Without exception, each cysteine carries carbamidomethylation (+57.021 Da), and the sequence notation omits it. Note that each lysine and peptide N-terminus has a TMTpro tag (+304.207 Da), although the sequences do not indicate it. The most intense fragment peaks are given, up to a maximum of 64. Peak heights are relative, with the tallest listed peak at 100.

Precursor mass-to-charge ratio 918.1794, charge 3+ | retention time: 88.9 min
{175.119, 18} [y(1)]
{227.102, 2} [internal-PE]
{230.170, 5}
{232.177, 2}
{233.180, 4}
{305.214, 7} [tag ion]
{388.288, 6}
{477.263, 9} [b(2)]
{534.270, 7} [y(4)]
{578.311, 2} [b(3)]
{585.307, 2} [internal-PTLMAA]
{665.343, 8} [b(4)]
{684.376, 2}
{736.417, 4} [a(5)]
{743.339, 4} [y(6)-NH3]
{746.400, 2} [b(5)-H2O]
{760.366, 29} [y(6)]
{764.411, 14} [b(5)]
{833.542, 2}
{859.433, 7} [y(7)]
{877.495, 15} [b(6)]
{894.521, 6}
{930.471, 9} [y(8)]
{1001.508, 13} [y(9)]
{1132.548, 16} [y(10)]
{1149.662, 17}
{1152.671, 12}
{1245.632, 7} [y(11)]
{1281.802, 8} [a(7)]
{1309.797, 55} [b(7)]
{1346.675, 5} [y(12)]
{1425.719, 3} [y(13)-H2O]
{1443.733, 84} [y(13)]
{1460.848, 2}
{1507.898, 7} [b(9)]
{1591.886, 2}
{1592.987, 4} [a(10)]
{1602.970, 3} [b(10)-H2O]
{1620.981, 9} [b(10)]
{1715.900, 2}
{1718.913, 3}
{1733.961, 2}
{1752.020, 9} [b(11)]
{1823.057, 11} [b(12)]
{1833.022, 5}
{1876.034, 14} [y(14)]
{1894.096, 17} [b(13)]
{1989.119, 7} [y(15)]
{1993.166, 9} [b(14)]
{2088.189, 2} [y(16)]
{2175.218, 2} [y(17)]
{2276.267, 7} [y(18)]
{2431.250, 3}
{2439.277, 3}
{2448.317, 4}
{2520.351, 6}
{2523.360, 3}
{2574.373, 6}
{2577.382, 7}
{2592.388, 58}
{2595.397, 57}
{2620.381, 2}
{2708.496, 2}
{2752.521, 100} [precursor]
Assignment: GDTSVLKPTLMAAVPEIMDR
Posterior probability: 99%
Formula: C108[13C]14H208N26[15N]4O36S2 | Theoretical neutral mass: 2751.5160 Da | Precursor error: +0.1 ppm | Bond coverage: 15 of 19 | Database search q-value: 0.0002 | Source protein: Fatty acid CoA ligase Acsl3 (Acsl3, Q63151) | Protein positions: 370-389 | Taxon: Rattus norvegicus | Precursor neutral mass: 2751.516 Da

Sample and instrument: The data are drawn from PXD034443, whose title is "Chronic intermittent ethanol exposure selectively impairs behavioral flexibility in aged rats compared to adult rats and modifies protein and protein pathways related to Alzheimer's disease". The origin of the sample is Rattus norvegicus. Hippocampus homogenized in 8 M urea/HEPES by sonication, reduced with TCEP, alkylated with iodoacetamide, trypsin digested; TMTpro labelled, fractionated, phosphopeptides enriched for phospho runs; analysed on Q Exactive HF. The protein sample was treated with trypsin for digestion. Spectra from Q Exactive HF.